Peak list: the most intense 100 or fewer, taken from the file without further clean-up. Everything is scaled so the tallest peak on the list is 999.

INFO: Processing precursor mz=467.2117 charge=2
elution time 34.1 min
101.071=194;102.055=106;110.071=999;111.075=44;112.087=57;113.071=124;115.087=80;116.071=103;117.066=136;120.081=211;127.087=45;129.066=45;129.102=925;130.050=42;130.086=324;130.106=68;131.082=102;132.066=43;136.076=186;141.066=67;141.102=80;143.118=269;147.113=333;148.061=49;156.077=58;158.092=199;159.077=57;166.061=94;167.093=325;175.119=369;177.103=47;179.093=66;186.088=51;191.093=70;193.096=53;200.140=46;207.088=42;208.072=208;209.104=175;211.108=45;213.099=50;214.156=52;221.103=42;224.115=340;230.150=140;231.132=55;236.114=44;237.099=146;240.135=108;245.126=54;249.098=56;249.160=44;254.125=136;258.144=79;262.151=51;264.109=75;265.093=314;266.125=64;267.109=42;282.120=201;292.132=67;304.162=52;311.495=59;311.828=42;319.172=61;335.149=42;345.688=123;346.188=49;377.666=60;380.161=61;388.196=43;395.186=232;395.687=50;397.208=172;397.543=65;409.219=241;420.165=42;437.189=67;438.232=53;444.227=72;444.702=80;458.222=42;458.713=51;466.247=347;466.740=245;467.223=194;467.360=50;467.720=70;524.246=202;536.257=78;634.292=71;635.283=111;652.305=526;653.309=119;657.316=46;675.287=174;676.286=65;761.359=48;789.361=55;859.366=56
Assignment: [Carbamidomethyl]-SHQDFSR
Posterior probability: 0.85
Molecular formula: C38H56N14O14 | Monoisotopic mass: 932.4100 Da | Share of listed intensity explained: 34% | Backbone bonds with an ion: 6 of 6 | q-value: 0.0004 | Protein match: Cytoskeleton-associated protein 4 (CKAP4, Q07065) | Residues the ladder does not order: none
Peak assignments: 110.071 immonium H, 652.305 y5, 175.119 y1, 409.219 y3, 395.186 y6 2+, 120.081 immonium F, 524.246 y4, 282.120 b2, 158.092 y1-NH3, 101.071 immonium Q, 254.125 a2, 117.066 a1, 653.309 y5 13C, 635.283 y5-NH3, 264.109 b2-H2O, 634.292 y5-H2O, 380.161 b6 2+, 112.087 immonium R-NH3, 789.361 y6, 245.126 y2-NH3, 262.151 y2, 395.687 y6 2+ 13C, 111.075 immonium H 13C

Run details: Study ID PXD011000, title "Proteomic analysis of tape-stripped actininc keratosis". Sample species: Homo sapiens. Recorded for this sample: material: skin stratum corneum (tape strip); clinical group: actinic keratosis lesion. Cleaved with trypsin. For these measurements the instrument was Q Exactive and fragmentation was done by HCD.